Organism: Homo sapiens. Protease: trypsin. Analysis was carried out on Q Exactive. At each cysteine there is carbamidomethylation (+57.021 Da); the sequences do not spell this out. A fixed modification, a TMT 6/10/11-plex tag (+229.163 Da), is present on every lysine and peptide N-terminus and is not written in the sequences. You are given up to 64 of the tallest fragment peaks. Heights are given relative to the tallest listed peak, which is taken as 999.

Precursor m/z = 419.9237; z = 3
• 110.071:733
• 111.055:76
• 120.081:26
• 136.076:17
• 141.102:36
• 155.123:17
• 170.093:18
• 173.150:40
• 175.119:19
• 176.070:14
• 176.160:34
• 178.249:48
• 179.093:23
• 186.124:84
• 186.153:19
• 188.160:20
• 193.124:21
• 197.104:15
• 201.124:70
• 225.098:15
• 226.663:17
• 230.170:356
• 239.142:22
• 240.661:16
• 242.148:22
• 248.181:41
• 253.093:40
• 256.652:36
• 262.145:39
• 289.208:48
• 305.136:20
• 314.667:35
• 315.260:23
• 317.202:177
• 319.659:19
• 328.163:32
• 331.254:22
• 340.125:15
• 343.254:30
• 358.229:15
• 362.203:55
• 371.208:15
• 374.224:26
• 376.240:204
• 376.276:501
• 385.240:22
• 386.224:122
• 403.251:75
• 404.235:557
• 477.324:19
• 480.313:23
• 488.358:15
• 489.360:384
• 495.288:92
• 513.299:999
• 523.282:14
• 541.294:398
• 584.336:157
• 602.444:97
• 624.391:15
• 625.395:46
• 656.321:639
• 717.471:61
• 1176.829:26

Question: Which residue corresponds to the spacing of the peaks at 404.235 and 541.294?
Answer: The peaks are 137.059 apart, matching histidine (H) with residue mass 137.059.

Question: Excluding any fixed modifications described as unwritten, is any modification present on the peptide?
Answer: No modifications to list.

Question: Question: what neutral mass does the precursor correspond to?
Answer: M = (m/z − 1.00728) × 3 = 1256.749 Da.

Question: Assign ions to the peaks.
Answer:
| m/z | ion |
|---|---|
| 376.276 | y1+ +K |
| 489.360 | y2+ +L |
| 602.444 | y3+ +L |
| 717.471 | y4+ +D |
| 317.202 | b1+ +S |
| 404.235 | b2+ +S |
| 541.294 | b3+ +H |
| 656.321 | b4+ +D |
| 386.224 | b2-H2O+ |
| 523.282 | b3-H2O+ |
| 262.145 | b3-H2O++ |
| 319.659 | b4-H2O++ |
| 289.208 | a1+ |
| 376.240 | a2+ |
| 513.299 | a3+ |
| 197.104 | internal SH-CO |
| 225.098 | internal SH |
| 253.093 | internal HD |
| 340.125 | internal SHD |
| 110.071 | imm H |
| 230.170 | whole tag |

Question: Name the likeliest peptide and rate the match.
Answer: SSHDLLK, 0.99

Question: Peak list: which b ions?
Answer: b1, b2, b3 and b4.

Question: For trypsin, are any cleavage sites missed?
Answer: None were missed.